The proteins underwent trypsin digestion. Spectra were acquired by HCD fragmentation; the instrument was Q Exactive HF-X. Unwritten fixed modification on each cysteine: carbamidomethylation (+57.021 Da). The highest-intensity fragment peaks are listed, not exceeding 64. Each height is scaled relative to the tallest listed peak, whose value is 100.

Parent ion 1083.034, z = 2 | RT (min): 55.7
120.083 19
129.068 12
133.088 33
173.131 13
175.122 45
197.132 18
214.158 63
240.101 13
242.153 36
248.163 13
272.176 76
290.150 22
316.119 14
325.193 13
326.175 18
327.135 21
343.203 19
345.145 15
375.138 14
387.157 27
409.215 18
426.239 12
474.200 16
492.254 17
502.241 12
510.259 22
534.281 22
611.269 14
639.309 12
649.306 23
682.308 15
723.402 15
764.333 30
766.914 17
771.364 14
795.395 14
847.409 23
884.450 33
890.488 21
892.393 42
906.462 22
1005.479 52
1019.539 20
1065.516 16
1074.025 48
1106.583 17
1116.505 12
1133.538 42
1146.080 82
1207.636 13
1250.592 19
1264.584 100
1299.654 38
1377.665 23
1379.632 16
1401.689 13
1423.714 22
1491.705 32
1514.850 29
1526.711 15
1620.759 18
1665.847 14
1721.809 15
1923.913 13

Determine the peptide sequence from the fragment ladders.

At charge 2+, a precursor m/z of 1083.034 gives a neutral mass of 2164.053 Da.

y series, C-terminal residue first, counted from water plus a proton (19.018):
y1 175.122: +156.104 = R
y2 290.150: +115.028 = D
y4 534.281: +244.131 = tentatively F + P, or L/I + M, order unknown
y5 649.306: +115.025 = D
y6 764.333: +115.027 = D
y7 892.393: +128.060 = Q
y8 1005.479: +113.086 = L/I
y9 1133.538: +128.059 = Q
y10 1264.584: +131.046 = M
y11 1377.665: +113.081 = L/I
y12 1491.705: +114.040 = N
y13 1620.759: +129.054 = E
y14 1721.809: +101.050 = T
y16 1923.913: +202.104 = maybe T + T
Delta (MH+ - last y): 241.15 = tentatively L/I + Q, order unknown

Reading from the N-terminal end, the b series starts at a proton (1.007):
b2 242.153: +241.146 = tentatively L/I + Q, order unknown
b3 343.203: +101.050 = T

b 343.203 plus y 1721.809 differs from the neutral mass plus two protons by 101.06 = T

That gives [gap 241.146]TTTENLMQLQDD[gap 244.131]DR; these steps do not settle the rest. Read L as L or I.

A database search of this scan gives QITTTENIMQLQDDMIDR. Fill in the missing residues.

The gap of 241.146 is QI, calculated 241.143.
The gap of 244.131 is MI, calculated 244.125.
Its calculated mass is 2164.014 Da, and the precursor gives 2164.053.

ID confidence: confident, 99%
Matched peaks: y1 (175.122), y2 (290.150), y4 (534.281), y5 (649.306), y6 (764.333), y7 (892.393), y8 (1005.479), y9 (1133.538), y10 (1264.584), y11 (1377.665), y12 (1491.705), y13 (1620.759), y14 (1721.809), y16 (1923.913), b2 (242.153), b3 (343.203), y9-NH3 (1116.505), b3-H2O (325.193), b3-NH3 (326.175), b4-H2O (426.239), b7-NH3 (771.364), b8-NH3 (884.450), a2 (214.158), parent-H2O++ (1074.025), int TEN-H2O (327.135), int TEN (345.145)